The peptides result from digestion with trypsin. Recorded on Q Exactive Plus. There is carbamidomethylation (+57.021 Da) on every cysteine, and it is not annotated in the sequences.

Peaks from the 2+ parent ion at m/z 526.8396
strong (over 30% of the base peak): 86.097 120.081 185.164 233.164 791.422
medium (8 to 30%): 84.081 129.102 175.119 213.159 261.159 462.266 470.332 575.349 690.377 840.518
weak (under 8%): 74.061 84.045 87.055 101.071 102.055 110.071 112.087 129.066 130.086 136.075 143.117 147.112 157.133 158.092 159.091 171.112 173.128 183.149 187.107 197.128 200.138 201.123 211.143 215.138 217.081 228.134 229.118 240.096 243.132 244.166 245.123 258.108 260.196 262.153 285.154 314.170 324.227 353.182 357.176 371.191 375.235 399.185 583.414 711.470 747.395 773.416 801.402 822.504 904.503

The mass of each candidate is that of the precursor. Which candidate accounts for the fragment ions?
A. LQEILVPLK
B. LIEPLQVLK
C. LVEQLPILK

Select C (LVEQLPILK).

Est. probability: 99%
Peak annotations: 147.11 -> y1 | 260.20 -> y2 | 470.33 -> y4 | 583.41 -> y5 | 711.47 -> y6 | 840.52 -> y7 | 213.16 -> b2 | 129.10 -> y1-H2O | 130.09 -> y1-NH3 | 822.50 -> y7-H2O | 185.16 -> a2 | 324.23 -> internal LPI | 353.18 -> internal EQL-H2O | 357.18 -> internal VEQ | 371.19 -> internal EQL | 84.05 -> E-H2O immonium | 84.08 -> K-NH3 immonium | 86.10 -> L/I immonium | 101.07 -> Q immonium | 102.06 -> E immonium
Likely co-fragmented peptide: FLTDLSISR (2+, m/z 526.29): 175.12 -> y1 | 261.16 -> b2 | 375.24 -> y3 | 462.27 -> y4 | 575.35 -> y5 | 690.38 -> y6 | 791.42 -> y7 | 904.50 -> y8